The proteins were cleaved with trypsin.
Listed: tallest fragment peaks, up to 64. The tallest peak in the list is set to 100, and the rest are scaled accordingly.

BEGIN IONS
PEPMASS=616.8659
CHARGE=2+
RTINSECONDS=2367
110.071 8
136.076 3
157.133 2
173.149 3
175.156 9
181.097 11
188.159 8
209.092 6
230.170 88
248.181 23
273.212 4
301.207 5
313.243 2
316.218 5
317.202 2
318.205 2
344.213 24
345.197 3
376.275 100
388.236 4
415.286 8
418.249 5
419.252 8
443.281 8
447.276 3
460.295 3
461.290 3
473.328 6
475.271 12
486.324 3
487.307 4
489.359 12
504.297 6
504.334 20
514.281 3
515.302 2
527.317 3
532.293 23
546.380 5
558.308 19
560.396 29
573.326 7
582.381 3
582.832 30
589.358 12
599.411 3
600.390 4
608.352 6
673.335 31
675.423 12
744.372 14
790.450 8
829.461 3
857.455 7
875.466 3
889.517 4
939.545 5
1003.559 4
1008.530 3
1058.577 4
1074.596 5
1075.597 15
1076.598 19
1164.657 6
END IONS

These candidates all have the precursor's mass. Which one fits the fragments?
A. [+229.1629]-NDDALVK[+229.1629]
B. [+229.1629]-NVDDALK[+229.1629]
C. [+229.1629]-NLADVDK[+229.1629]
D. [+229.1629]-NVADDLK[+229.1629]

Option: B; peptide: [+229.1629]-NVDDALK[+229.1629]. In terms of matched b and y ions, the counts are 4 for A, 12 for B, 4 for C and 8 for D.

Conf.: firm
Annotation: y1 (376.275), whole tag (230.170), b4 (673.335), y3 (560.396), b1 (344.213), b3 (558.308), b5 (744.372), y4 (675.423), y2 (489.359), b2 (443.281), a2 (415.286), y5 (790.450), b6 (857.455), precursor-NH3(2+) (608.352), a1 (316.218), y6 (889.517), a6 (829.461)